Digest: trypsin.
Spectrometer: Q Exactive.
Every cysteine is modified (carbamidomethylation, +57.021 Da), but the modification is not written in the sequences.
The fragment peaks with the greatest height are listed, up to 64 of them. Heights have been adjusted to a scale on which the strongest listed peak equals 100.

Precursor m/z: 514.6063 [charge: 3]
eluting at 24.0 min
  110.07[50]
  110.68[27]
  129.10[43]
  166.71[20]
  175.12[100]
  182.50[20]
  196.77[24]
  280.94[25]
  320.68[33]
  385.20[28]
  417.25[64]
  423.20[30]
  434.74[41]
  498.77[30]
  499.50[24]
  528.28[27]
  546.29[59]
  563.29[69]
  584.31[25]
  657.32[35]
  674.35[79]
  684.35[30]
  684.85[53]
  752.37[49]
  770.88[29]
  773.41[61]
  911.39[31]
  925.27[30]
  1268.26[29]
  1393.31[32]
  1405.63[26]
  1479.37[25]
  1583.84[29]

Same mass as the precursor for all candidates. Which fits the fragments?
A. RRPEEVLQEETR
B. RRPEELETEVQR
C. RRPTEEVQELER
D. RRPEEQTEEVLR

C, which is RRPTEEVQELER.

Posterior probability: 99%
Ion assignments:
y1 175.12
y3 417.25
y4 546.29
y5 674.35
y6 773.41
b5^2+ 320.68
b6^2+ 385.20
b7^2+ 434.74
b8^2+ 498.77
b9^2+ 563.29
b11^2+ 684.35
y4-18 528.28
y5-17 657.32
b6-17 752.37